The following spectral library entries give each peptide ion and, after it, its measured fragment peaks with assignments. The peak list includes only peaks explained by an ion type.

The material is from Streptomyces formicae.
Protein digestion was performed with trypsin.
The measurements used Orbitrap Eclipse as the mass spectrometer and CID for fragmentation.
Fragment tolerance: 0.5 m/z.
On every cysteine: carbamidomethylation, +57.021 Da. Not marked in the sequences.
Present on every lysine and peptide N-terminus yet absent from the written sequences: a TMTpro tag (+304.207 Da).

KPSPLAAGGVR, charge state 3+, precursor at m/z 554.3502
369.19	100	b1²⁺
461.27	23	b3²⁺
463.24	11	y10²⁺
548.63	15	parent-H2O³⁺
602.20	17	b6²⁺
665.84	10	b8²⁺
685.62	12	b9-H2O²⁺
694.41	12	b9²⁺
744.36	16	b10²⁺
924.55	44	y10
Probability: 99%

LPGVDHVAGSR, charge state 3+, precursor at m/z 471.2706
313.63	30	y6²⁺
319.16	14	y3
371.14	15	y7²⁺
390.16	77	y4
391.15	8	y4 M+1
418.29	19	b1
453.28	17	b6-H2O²⁺
462.36	100	b6²⁺
465.36	94	parent-H2O³⁺
489.27	45	y5
490.18	12	y5 M+1
497.81	23	y10²⁺
511.79	40	b7²⁺
547.32	16	b8²⁺
572.38	12	b3
626.43	30	y6
741.43	9	y7
786.44	37	b5
787.38	8	b5 M+1
Probability: 99%

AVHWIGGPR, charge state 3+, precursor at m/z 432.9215
159.06	28	immonium W
272.08	9	y2
306.70	100	b3²⁺
343.21	14	y6²⁺
376.29	18	b1
386.21	97	y4
399.75	84	b4²⁺
411.62	14	y7²⁺
427.11	15	parent-H2O³⁺
456.73	24	b5²⁺
475.30	65	b2
476.29	25	b2 M+1
499.32	82	y5
612.37	61	b3
613.34	26	b3 M+1
685.36	53	y6
Probability: 99%